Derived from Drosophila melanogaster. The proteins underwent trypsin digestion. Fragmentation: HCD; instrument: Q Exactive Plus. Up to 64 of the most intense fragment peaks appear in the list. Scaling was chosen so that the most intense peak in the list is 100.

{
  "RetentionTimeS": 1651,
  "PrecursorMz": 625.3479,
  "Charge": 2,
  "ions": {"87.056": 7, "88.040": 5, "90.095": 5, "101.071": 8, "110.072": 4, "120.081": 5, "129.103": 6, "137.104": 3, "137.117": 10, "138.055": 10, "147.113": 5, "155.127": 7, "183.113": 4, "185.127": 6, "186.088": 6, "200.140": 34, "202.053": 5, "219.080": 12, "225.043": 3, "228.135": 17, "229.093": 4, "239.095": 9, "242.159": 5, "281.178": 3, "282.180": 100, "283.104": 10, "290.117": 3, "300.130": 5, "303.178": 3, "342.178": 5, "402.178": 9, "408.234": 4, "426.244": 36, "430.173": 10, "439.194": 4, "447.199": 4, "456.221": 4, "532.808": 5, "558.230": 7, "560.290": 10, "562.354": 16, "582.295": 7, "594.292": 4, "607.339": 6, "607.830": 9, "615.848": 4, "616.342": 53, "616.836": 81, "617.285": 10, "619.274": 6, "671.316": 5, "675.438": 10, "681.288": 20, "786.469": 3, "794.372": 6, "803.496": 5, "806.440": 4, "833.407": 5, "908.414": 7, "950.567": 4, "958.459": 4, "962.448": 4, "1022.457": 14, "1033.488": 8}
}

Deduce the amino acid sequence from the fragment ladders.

Precursor m/z 625.3479, charge 2+, neutral mass 1248.681 Da.

y series, C-terminal end first, starting from the mass of water plus a proton (19.018):
y1 155.127: +136.109 = K(+8.01)
y2 242.159: +87.032 = S
y4 426.244: +184.085 = tentatively P + S, order unknown
y5 562.354: +136.110 = K(+8.01)
y6 675.438: +113.084 = L/I
y7 803.496: +128.058 = Q
y8 950.567: +147.071 = F
MH+ minus the last y ion: 299.12 = a stretch that the mass alone does not identify

Reading from the N-terminal end, the b series starts at a proton (1.007):
b2 186.088: +185.081 = tentatively A + N, or G + Q, order unknown
b3 300.130: +114.042 = N
b4 447.199: +147.069 = F

The steps fix [185.081]NFQLK[+8.0142][184.085]SK[+8.0142], where a mass stands for residues that they leave open. Mass does not tell L from I, so L stands for either.

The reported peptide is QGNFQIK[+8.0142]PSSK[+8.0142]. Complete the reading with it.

185.081 Da is QG, whose residues add up to 185.080.
184.085 Da is PS, whose residues add up to 184.085.
Whole peptide: calculated 1248.680 Da, measured 1248.681.

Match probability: 99%
Annotation: parent-NH3++ at 616.836, parent-H2O++ at 616.342, y4 at 426.244, y5 at 562.354, b4-NH3 at 430.173, y1-H2O at 137.117, y6 at 675.438, b3-NH3 at 283.104, a1 at 101.071, b5-NH3 at 558.230, imm N at 87.056, y1 at 155.127, b2 at 186.088, y7 at 803.496, y2 at 242.159, b6-NH3 at 671.316, b3 at 300.130, y9++ at 532.808, imm F at 120.081, y4-H2O at 408.234, b4 at 447.199, y8 at 950.567, b7-H2O at 806.440, y7-NH3 at 786.469